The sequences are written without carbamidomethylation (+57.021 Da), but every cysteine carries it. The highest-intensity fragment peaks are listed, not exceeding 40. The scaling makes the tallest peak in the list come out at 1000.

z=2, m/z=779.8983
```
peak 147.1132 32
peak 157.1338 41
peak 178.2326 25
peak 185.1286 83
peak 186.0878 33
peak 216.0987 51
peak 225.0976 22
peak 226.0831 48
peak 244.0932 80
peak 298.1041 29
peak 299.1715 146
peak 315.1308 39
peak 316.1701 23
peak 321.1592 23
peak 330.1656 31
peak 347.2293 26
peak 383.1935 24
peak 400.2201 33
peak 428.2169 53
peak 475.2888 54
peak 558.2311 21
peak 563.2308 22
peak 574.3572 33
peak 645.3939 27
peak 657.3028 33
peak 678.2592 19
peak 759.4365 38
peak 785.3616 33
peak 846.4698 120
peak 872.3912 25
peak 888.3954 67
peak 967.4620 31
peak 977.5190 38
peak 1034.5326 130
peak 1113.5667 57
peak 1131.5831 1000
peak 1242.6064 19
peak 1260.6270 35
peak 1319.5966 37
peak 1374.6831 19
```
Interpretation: IANEPGMSNAVQSIK [99%]
Mods: none; Calculated mass: 1557.7821 Da; Precursor error: -0.0 ppm; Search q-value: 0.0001; Source protein: Uncharacterized protein LOC113501095 isoform X1 (LOC113501095, A0A7E5WB21); Species: Trichoplusia ni; Order not fixed by the main ion series: I1-A2, S13-I14
Ions assigned: 147.1132 is y1; 157.1338 is a2; 185.1286 is b2; 186.0878 is internal AN; 216.0987 is internal QS; 226.0831 is internal NE-H2O; 244.0932 is internal NE; 299.1715 is b3; 315.1308 is internal ANE; 347.2293 is y3; 400.2201 is a4; 428.2169 is b4; 475.2888 is y4; 558.2311 is internal PGMSNA; 574.3572 is y5; 645.3939 is y6; 759.4365 is y7; 846.4698 is y8; 977.5190 is y9; 1034.5326 is y10; 1113.5667 is y11-H2O; 1131.5831 is y11; 1242.6064 is y12-H2O; 1260.6270 is y12; 1374.6831 is y13

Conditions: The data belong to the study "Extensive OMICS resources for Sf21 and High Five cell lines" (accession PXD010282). Organisms in this study: Spodoptera frugiperda and Trichoplusia ni. Recorded for this sample: strain: High Five; material: cells; extract: tryptic peptides, high pH reversed-phase prefractionated; method: MaxQuant Andromeda peak list, HCD FTMS. The digesting enzyme was trypsin. Fragments with a clear isotope pattern were recalculated as singly charged ions.